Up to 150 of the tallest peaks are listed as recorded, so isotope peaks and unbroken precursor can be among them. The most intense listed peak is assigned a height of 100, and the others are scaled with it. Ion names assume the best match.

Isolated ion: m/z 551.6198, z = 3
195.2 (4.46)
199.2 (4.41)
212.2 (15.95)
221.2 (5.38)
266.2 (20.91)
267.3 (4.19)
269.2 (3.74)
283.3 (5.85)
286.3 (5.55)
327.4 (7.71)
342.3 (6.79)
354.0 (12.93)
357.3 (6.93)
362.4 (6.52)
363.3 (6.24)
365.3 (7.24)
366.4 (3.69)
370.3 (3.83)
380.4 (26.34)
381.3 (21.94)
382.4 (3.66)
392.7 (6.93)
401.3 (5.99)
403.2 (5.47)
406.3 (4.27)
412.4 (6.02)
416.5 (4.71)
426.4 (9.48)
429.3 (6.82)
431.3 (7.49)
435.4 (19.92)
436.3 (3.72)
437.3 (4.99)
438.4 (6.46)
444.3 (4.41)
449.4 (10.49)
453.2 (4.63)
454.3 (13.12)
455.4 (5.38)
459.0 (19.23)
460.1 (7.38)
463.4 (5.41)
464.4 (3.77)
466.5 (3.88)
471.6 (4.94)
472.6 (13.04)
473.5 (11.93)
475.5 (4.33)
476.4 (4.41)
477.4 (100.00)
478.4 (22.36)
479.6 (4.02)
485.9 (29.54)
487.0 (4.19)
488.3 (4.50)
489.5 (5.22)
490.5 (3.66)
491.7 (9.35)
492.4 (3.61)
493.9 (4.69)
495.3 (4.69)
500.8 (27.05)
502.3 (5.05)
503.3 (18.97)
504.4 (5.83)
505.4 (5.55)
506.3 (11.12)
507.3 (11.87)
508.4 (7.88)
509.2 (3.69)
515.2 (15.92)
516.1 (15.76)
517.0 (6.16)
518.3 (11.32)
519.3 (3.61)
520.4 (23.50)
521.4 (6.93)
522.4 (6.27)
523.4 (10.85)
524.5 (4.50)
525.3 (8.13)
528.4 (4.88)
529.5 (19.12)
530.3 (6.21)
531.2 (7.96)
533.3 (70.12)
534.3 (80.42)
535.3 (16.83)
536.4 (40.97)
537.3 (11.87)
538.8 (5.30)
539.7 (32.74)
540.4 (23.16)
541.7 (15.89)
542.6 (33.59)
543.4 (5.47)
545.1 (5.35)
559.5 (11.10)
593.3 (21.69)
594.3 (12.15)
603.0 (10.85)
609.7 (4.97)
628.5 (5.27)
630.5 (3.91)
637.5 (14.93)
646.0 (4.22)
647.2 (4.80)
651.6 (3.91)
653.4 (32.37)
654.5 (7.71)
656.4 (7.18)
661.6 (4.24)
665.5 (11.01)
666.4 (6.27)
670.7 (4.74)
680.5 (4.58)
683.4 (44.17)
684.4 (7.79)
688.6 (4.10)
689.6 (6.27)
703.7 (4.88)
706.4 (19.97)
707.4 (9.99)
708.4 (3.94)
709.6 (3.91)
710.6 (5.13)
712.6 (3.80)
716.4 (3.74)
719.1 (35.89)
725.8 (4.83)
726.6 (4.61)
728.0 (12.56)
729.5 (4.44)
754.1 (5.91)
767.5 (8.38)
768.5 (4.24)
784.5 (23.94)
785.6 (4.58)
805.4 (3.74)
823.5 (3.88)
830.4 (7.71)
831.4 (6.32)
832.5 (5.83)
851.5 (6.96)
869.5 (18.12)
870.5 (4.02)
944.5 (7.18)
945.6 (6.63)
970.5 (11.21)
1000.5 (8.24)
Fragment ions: [(449.4, "y5"), (536.4, "y6"), (683.4, "y7"), (869.5, "y8"), (435.4, "y8 2+"), (1000.5, "y9"), (500.8, "y9 2+"), (728.0, "y13 2+"), (199.2, "b2"), (540.4, "b5"), (653.4, "b6"), (784.5, "b7"), (970.5, "b8"), (485.9, "b8 2+"), (559.5, "b9 2+"), (603.0, "b10 2+"), (518.3, "y6-H2O"), (719.1, "y13-H2O 2+"), (637.5, "b11-H2O 2+"), (537.3, "y6 isotope"), (654.5, "b6 isotope"), (684.4, "y7 isotope"), (785.6, "b7 isotope"), (870.5, "y8 isotope")]
Putative peptide: VVQNVIMWFSSGGTK
Certainty: 0.99
PTMs: none | Elemental formula: C75H117N19O21S | Theoretical neutral mass: 1651.8392 Da | Precursor mass error: -1.0 ppm | Explained intensity: 25% | Bond coverage: 7 of 14 | Neutral mass: 1651.838 Da | Order not shown by the fragments: Q3-V5, S11-K15

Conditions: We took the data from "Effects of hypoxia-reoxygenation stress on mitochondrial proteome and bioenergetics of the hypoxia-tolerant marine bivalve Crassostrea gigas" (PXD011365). The sample material stems from Magallana gigas. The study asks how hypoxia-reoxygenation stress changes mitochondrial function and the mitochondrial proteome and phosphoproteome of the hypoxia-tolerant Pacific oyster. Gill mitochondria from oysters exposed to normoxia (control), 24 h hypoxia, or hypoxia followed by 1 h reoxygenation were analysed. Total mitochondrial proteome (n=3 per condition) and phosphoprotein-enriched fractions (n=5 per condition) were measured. Experimental condition: material: gill mitochondria; extract: phosphoprotein-enriched mitochondrial proteins. The protease used was trypsin. Fragment masses are of low resolution, good to about 0.5 m/z.